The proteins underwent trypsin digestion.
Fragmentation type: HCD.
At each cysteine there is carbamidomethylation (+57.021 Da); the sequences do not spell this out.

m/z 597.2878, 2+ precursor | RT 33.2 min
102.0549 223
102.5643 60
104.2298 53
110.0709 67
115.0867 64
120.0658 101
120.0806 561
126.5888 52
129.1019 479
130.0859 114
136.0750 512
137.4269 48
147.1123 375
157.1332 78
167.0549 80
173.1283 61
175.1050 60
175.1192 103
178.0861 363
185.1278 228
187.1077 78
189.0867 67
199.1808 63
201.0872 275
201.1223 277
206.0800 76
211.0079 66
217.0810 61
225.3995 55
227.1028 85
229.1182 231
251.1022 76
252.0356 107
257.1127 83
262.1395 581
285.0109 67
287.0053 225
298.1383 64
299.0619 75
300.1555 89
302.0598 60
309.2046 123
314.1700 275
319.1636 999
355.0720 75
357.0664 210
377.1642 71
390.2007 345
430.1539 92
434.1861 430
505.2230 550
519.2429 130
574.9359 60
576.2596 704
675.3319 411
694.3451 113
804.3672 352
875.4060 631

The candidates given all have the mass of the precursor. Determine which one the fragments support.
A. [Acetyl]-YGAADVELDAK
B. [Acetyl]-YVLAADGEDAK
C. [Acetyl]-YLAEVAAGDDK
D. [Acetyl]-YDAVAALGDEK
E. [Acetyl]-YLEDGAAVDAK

Answer: C, [Acetyl]-YLAEVAAGDDK.

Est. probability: 99%
Assigned peaks: 147.11 [y1], 262.14 [y2], 377.16 [y3], 434.19 [y4], 505.22 [y5], 576.26 [y6], 675.33 [y7], 804.37 [y8], 875.41 [y9], 206.08 [b1], 319.16 [b2], 390.20 [b3], 519.24 [b4], 129.10 [y1-H2O], 130.09 [y1-NH3], 178.09 [a1], 157.13 [int(LA-CO)], 185.13 [int(LA)], 201.09 [int(AE)], 201.12 [int(EV-CO)], 229.12 [int(EV)], 300.16 [int(AEV)], 314.17 [int(LAE)], 102.05 [immonium E], 136.08 [immonium Y]